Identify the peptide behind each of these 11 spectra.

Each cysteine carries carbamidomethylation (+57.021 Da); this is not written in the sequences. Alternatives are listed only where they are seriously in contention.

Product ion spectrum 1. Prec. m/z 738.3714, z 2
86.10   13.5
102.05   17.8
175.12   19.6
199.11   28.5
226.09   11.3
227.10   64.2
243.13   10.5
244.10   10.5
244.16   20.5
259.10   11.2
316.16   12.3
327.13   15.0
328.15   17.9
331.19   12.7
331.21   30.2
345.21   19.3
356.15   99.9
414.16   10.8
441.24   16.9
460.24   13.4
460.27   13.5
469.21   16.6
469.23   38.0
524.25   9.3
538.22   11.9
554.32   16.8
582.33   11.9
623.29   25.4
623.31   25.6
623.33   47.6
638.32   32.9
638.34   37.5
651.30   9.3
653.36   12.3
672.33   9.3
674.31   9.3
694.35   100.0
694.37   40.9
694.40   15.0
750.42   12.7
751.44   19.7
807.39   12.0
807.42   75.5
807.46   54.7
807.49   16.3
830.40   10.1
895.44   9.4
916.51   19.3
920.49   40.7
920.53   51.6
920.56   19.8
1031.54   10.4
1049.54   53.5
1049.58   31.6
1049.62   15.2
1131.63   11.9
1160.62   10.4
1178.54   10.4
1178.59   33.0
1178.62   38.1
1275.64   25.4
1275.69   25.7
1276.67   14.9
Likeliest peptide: EAPEELLAYEGVR
Confidence: 99%
Other possibilities: none found
Mods: none; Bond coverage: 10 of 12; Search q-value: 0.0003; Order taken from the database: E1-A2, G11-V12
Annotation: [(175.12, "y1 +R"), (331.21, "y3 +GV"), (460.24, "y4 +E"), (623.31, "y5 +Y"), (694.35, "y6 +A"), (807.42, "y7 +L"), (920.53, "y8 +L"), (1049.58, "y9 +E"), (1178.62, "y10 +E"), (1275.64, "y11 +P"), (638.32, "y11²⁺"), (1031.54, "y9-H2O"), (538.22, "b5-H2O"), (651.30, "b6-H2O"), (102.05, "a1"), (356.15, "internal PEE"), (86.10, "imm L/I")]

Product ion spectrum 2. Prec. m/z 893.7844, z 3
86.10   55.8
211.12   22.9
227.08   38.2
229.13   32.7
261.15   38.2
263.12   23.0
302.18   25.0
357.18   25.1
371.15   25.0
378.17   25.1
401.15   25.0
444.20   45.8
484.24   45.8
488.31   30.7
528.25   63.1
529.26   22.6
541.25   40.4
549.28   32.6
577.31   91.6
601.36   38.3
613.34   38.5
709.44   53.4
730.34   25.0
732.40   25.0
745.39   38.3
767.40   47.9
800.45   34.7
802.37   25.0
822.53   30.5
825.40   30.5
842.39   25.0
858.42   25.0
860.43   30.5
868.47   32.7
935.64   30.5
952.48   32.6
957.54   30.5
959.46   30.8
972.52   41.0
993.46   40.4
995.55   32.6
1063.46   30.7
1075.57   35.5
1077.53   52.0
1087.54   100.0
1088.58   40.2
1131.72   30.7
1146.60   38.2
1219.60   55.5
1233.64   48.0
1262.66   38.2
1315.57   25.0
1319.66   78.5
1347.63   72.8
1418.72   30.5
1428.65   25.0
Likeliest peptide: RLFAQLAGDDMEVSATELMNILNK
Confidence: 90%
Other possibilities: none found
Mods: none; Bond coverage: 9 of 23; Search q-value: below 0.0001; Order taken from the database: R1-D9, M11-E12, T16-L18, N20-L22, N23-K24
Annotation: [(261.15, "y2 +NK"), (601.36, "y5 +NIL"), (732.40, "y6 +M"), (1075.57, "y9 +TEL"), (1146.60, "y10 +A"), (1233.64, "y11 +S"), (972.52, "b9"), (1087.54, "b10 +D"), (1347.63, "b12 +ME"), (1428.65, "b13-H2O")]

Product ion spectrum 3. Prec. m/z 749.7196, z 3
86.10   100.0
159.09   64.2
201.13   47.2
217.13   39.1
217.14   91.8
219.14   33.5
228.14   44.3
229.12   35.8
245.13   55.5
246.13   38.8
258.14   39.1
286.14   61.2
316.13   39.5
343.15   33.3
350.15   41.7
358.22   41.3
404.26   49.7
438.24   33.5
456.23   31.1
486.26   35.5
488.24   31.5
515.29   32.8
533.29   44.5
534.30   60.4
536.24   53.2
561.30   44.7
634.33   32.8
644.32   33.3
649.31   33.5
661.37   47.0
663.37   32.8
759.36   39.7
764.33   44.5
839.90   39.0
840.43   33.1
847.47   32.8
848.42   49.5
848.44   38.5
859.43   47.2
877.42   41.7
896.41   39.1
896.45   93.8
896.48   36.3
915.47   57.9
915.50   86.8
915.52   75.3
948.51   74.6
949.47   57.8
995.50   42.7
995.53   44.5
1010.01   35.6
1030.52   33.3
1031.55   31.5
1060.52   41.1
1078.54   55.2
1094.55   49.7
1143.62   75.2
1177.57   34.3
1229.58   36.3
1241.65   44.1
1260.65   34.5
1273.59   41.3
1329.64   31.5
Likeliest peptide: IDGAVIPDHWLDPSAVWEVK
Confidence: 90%
Other possibilities: none found
Mods: none; Bond coverage: 7 of 19; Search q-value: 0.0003; Order taken from the database: I1-D2, A4-V5, I6-W10, P13-V16, W17-K20
Annotation: [(561.30, "y4"), (915.50, "y8"), (1030.52, "y9 +D"), (1143.62, "y10 +L"), (896.45, "y15²⁺"), (1010.01, "y18²⁺ +GAV"), (229.12, "b2 +ID"), (286.14, "b3 +G"), (438.24, "b5-H2O"), (258.14, "a3"), (228.14, "internal GAV"), (350.15, "internal PDH"), (649.31, "internal PDHWL"), (86.10, "imm L/I"), (159.09, "imm W")]

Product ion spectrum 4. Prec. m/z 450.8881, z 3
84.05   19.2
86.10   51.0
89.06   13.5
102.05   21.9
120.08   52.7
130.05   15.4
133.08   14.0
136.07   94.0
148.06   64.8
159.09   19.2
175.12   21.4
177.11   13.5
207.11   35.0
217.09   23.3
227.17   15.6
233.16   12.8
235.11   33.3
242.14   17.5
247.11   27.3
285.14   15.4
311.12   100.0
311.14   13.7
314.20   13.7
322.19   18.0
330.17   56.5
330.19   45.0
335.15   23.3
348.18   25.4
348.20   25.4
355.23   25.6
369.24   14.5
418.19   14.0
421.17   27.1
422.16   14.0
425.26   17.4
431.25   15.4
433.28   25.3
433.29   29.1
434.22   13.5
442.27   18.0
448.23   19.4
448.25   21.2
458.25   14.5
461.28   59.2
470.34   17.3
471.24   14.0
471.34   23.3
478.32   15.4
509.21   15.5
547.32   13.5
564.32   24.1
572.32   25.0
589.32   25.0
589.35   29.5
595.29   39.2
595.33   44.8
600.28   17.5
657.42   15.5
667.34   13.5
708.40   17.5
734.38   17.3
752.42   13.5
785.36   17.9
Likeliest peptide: SFYGSTLFLCR
Confidence: 99%
Other possibilities: none found
Mods: only the fixed ones; Bond coverage: 6 of 10; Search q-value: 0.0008; Order taken from the database: S1-F2, Y3-T6
Annotation: [(175.12, "y1 +R"), (335.15, "y2 +C"), (448.23, "y3 +L"), (595.29, "y4 +F"), (708.40, "y5 +L"), (235.11, "b2 +SF"), (207.11, "a2"), (86.10, "imm L/I"), (120.08, "imm F"), (136.07, "imm Y")]

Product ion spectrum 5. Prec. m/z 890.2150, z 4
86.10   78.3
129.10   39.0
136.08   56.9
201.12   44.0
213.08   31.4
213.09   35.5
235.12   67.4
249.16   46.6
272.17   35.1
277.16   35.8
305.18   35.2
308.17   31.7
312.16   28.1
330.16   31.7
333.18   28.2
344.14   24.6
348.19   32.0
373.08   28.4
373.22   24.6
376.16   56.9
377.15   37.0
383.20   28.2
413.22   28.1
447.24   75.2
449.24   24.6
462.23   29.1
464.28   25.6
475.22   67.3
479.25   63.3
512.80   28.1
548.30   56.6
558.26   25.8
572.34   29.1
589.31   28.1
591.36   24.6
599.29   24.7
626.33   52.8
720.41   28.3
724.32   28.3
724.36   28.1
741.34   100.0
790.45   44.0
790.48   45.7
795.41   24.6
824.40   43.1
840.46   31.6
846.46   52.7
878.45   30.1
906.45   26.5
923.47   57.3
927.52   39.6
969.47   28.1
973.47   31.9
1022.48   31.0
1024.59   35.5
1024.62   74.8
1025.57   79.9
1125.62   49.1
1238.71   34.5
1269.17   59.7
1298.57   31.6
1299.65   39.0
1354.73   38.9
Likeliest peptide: YLAVTPDYVPPLGNFDVETLDITPHTVTAISAK
Confidence: 90%
Other possibilities: none found
Mods: none; Bond coverage: 8 of 32; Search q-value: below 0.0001; Order taken from the database: Y1-A3, V4-T5, P6-D21, T26-I30, S31-K33
Annotation: [(305.18, "y3 +SAK"), (790.45, "y8"), (927.52, "y9 +H"), (1024.59, "y10 +P"), (512.80, "y10²⁺"), (1125.62, "y11 +T"), (1238.71, "y12 +I"), (348.19, "b3 +YLA"), (548.30, "b5 +VT"), (129.10, "y1-H2O"), (201.12, "y2-NH3"), (572.34, "y6-H2O"), (249.16, "a2"), (344.14, "internal DVE"), (475.22, "internal PDYV"), (626.33, "internal PPLGNF"), (86.10, "imm L/I"), (136.08, "imm Y")]

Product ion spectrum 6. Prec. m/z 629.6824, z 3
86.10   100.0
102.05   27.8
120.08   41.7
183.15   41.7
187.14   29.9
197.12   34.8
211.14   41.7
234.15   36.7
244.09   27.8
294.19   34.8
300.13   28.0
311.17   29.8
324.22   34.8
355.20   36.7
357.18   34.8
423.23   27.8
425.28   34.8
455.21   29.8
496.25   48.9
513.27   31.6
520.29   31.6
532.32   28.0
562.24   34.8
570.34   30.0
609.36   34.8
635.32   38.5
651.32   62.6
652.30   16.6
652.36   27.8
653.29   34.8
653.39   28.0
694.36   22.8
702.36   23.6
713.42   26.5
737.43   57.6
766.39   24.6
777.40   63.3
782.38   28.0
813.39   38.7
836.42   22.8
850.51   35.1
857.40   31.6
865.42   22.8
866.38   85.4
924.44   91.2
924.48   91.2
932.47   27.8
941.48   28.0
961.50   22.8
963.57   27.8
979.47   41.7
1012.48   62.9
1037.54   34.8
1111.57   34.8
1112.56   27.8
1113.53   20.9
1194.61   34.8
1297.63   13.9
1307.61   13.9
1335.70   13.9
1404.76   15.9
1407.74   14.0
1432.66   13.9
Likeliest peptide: LDGPILQILFMNNAISK
Confidence: 90%
Other possibilities: none found
Mods: none; Bond coverage: 6 of 16; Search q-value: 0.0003; Order taken from the database: L1-L6, M11-I15, S16-K17
Annotation: [(234.15, "y2 +SK"), (777.40, "y7"), (924.48, "y8 +F"), (1037.54, "y9 +L"), (609.36, "b6"), (737.43, "b7 +Q"), (850.51, "b8 +I"), (963.57, "b9 +L"), (86.10, "imm L/I"), (120.08, "imm F")]

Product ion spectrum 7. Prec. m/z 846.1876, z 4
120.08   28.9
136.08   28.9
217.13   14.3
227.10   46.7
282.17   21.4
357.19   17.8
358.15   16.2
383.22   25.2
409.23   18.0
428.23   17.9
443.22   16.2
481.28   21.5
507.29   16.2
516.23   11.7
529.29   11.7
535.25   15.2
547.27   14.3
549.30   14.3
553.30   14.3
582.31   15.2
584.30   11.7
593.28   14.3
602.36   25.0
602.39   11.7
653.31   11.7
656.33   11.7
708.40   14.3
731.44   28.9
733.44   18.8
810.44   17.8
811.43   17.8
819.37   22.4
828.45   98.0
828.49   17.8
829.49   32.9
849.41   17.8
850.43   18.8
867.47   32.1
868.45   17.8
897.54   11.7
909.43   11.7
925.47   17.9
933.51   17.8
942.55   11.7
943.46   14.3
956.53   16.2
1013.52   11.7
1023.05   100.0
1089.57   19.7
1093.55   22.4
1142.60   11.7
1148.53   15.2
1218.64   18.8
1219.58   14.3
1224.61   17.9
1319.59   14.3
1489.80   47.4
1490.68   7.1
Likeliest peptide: GPNLVESAVPEMIPPTLFGLTEFNPEIQVSR
Confidence: 90%
Other possibilities: none found
Mods: none; Bond coverage: 8 of 30; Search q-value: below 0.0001; Order taken from the database: G1-V5, E6-V9, P10-E11, P14-E22, F23-N24, P25-E26, I27-R31
Annotation: [(602.36, "y5"), (828.45, "y7 +PE"), (1089.57, "y9 +FN"), (1023.05, "y18²⁺"), (481.28, "b5"), (867.47, "b9"), (1093.55, "b11 +PE"), (1224.61, "b12 +M"), (810.44, "y7-H2O"), (811.43, "y7-NH3"), (925.47, "y8-NH3"), (850.43, "b9-NH3"), (553.30, "internal PNLVE"), (120.08, "imm F")]

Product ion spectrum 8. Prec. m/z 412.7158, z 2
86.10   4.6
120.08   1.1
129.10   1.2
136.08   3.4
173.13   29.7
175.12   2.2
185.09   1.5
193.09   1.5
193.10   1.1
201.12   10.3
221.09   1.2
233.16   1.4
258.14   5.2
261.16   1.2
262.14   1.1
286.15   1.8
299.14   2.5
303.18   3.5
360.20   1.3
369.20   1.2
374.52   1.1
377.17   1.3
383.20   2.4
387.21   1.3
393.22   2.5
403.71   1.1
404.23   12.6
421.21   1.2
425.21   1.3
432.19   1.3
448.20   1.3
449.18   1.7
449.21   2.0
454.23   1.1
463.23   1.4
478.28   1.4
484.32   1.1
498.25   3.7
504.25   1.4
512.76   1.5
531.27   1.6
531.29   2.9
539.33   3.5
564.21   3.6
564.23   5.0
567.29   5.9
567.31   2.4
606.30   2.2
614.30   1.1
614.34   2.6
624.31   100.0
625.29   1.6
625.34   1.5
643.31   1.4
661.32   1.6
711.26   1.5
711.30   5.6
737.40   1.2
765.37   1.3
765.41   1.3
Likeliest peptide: SLGYTGAR
Confidence: 99%
Other possibilities: none found
Mods: none; Bond coverage: 6 of 7; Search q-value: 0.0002; Order taken from the database: G6-A7
Annotation: [(175.12, "y1 +R"), (303.18, "y3 +GA"), (404.23, "y4 +T"), (567.29, "y5 +Y"), (624.31, "y6 +G"), (737.40, "y7 +L"), (369.20, "y7²⁺"), (201.12, "b2 +SL"), (258.14, "b3 +G"), (421.21, "b4 +Y"), (286.15, "y3-NH3"), (606.30, "y6-H2O"), (360.20, "y7-H2O²⁺"), (504.25, "b5-H2O"), (173.13, "a2"), (403.71, "precursor-H2O²⁺"), (221.09, "internal GY"), (86.10, "imm L/I"), (136.08, "imm Y")]

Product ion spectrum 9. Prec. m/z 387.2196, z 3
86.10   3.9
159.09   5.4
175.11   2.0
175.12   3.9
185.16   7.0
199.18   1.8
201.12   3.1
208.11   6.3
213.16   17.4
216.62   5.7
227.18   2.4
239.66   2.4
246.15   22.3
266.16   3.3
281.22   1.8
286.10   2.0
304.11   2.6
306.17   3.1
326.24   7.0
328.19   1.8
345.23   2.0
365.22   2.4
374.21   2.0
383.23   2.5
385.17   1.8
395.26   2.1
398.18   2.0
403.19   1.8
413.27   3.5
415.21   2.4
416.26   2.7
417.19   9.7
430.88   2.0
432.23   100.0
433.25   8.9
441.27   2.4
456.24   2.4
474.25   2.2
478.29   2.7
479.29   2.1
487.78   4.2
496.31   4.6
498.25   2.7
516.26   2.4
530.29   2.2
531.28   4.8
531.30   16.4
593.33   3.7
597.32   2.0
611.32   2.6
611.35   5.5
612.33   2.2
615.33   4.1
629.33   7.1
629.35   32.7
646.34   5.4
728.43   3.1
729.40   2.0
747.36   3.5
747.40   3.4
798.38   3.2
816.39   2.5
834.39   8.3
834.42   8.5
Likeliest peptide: VLISTDVWAR
Confidence: 99%
Other possibilities: none found
Mods: none; Bond coverage: 8 of 9; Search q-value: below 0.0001; Order taken from the database: V1-L2
Annotation: [(175.12, "y1 +R"), (246.15, "y2 +A"), (432.23, "y3 +W"), (216.62, "y3²⁺"), (531.30, "y4 +V"), (266.16, "y4²⁺"), (646.34, "y5 +D"), (747.36, "y6 +T"), (834.42, "y7 +S"), (474.25, "y8²⁺ +I"), (213.16, "b2 +VL"), (326.24, "b3 +I"), (413.27, "b4 +S"), (629.35, "b6 +TD"), (728.43, "b7 +V"), (415.21, "y3-NH3"), (208.11, "y3-NH3²⁺"), (816.39, "y7-H2O"), (496.31, "b5-H2O"), (611.35, "b6-H2O"), (185.16, "a2"), (199.18, "internal LI-CO"), (201.12, "internal IS"), (227.18, "internal LI"), (304.11, "internal STD"), (86.10, "imm L/I"), (159.09, "imm W")]

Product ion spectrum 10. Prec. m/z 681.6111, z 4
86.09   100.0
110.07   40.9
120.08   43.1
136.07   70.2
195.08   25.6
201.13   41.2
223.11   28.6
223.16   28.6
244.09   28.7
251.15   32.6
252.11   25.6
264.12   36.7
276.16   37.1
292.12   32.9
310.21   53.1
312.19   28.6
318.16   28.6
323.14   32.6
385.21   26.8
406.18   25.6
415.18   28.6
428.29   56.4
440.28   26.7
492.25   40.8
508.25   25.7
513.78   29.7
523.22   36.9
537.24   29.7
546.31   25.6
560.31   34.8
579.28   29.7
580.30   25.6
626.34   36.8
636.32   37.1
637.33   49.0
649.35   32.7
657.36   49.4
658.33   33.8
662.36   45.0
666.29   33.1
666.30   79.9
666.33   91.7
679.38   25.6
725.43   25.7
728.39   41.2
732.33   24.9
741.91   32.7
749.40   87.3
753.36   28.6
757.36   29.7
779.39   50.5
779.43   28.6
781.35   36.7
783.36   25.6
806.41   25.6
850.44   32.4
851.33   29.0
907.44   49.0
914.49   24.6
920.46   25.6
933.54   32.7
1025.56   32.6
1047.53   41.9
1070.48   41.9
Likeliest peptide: ANHAELILANPSPVLIYQISSSETR
Confidence: 90%
Other possibilities: none found
Mods: none; Bond coverage: 10 of 24; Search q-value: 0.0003; Order taken from the database: A1-H3, A4-E5, L8-N10, P11-Y17, S21-E23, T24-R25
Annotation: [(276.16, "y2 +TR"), (579.28, "y5 +SSE"), (666.30, "y6 +S"), (779.39, "y7 +I"), (907.44, "y8 +Q"), (323.14, "b3 +ANH"), (523.22, "b5 +AE"), (636.32, "b6 +L"), (749.40, "b7 +I"), (1047.53, "b10 +LAN"), (86.09, "imm L/I"), (110.07, "imm H"), (136.07, "imm Y")]

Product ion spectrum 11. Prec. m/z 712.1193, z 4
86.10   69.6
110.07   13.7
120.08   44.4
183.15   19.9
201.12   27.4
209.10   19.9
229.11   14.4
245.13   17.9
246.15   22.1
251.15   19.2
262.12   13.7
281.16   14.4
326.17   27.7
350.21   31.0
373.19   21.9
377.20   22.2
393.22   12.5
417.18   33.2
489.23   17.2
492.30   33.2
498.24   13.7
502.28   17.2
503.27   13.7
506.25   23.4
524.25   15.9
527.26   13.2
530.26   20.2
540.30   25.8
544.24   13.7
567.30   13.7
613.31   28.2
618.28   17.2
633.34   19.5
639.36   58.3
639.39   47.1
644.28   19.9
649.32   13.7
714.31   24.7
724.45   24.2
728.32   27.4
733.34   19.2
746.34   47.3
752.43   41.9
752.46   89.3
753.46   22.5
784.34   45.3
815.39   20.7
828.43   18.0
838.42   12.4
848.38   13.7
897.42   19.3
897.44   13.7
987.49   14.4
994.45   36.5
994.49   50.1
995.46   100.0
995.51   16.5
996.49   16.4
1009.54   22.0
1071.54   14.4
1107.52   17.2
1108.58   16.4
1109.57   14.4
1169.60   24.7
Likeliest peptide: VLHAAFIPFGDITDIQIPLDYETEK
Confidence: 90%
Other possibilities: none found
Mods: none; Bond coverage: 7 of 24; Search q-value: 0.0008; Order taken from the database: V1-F6, P8-I17, D20-Y21, T23-K25
Annotation: [(377.20, "y3 +TEK"), (506.25, "y4 +E"), (784.34, "y6 +DY"), (897.42, "y7 +L"), (994.49, "y8 +P"), (639.36, "b6"), (752.43, "b7 +I"), (489.23, "y4-NH3"), (724.45, "a7"), (326.17, "internal PLD"), (618.28, "internal PLDYE"), (86.10, "imm L/I")]

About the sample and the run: The material is from Homo sapiens. Digested with trypsin. The spectra were recorded on TripleTOF 5600.